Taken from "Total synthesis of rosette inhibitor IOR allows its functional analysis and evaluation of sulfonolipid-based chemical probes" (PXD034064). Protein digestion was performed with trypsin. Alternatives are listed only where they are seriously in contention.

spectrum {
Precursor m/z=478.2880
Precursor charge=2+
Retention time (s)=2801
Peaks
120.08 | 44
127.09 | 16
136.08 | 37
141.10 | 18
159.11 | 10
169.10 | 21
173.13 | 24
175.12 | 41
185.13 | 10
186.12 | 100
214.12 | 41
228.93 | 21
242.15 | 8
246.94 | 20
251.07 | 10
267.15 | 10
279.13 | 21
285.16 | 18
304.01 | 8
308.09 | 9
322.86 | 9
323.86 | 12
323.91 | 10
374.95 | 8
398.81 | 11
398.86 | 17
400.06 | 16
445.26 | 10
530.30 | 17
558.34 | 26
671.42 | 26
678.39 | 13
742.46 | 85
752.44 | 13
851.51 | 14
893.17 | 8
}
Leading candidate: NVALLQAAR
How sure: 99%
Not ruled out: none close
Chemical formula: C41H74N14O12
Mass error: +0.4 ppm
Matched intensity: 48%
Cleavages seen: 5 of 8
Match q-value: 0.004
Protein: NFX1-type zinc finger-containing protein 1 (PTSG_06284, F2UCG8)
Taxon: Salpingoeca rosetta
Identified fragments:
y1	175.12
AL internal	185.13
a2	186.12
b2	214.12
LQ internal	242.15
b3-H2O	267.15
b3	285.16
y4	445.26
y5	558.34
y6	671.42
y7	742.46